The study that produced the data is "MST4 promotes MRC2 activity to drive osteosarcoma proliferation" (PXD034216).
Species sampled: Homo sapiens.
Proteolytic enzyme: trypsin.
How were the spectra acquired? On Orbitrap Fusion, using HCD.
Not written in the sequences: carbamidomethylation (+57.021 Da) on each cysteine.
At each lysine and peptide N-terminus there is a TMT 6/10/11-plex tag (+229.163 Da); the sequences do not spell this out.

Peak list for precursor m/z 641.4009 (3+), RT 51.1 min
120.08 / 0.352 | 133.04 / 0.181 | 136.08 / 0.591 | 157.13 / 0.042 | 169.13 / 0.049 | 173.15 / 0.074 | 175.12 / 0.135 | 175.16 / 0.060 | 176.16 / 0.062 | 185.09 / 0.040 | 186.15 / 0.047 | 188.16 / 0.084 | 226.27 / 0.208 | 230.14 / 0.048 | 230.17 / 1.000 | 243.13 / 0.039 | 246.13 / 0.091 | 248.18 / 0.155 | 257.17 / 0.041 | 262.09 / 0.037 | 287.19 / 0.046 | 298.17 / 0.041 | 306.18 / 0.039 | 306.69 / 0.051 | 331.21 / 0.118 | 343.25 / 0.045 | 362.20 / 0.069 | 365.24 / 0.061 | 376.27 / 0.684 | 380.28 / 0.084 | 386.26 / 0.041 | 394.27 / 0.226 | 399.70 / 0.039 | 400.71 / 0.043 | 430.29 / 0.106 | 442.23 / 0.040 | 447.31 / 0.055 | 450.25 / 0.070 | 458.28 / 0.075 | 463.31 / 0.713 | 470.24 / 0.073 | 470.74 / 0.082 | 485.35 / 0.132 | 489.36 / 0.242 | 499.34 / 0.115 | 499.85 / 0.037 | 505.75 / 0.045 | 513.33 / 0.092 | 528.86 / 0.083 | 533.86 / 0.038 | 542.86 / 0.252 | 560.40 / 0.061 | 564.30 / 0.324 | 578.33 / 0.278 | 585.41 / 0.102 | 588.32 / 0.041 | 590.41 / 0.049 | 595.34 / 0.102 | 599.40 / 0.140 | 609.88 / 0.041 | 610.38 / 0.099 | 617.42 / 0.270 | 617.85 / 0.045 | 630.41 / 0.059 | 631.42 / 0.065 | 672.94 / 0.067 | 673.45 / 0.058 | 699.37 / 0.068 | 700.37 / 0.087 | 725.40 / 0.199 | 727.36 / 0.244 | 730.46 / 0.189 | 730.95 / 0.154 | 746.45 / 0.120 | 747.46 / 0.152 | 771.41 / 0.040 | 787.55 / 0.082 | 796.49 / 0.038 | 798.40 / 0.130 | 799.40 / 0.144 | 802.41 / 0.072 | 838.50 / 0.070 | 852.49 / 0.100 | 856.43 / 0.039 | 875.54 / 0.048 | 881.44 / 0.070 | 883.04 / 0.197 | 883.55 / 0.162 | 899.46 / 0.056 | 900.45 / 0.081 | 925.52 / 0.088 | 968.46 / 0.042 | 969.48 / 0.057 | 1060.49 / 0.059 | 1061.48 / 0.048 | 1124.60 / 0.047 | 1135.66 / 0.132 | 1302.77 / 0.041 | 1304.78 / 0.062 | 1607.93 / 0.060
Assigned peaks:
376.27 → y1 +K
463.31 → y2 +S
578.33 → y3 +D
725.40 → y4 +F
838.50 → y5 +L
925.52 → y6 +S
1135.66 → y8 +PL
796.49 → y10²⁺ +VK
331.21 → b1 +T
430.29 → b2 +V
787.55 → b3 +K
394.27 → b3²⁺
499.34 → b5²⁺ +PL
542.86 → b6²⁺ +S
599.40 → b7²⁺ +L
672.94 → b8²⁺ +F
730.46 → b9²⁺ +D
533.86 → b6-H2O²⁺
590.41 → b7-H2O²⁺
298.17 → int(PLS)
120.08 → Imm-F
230.17 → whole tag
Proposed peptide: TVKPLSLFDSK
Reliability: very high, 99%
Monoisotopic mass: 1921.1857 Da; Share of listed intensity explained: 41%; Protein: Rab3 GTPase-activating protein non-catalytic subunit (RAB3GAP2, Q9H2M9); Residues: 1175-1185; Order not shown by the fragments: P4-L5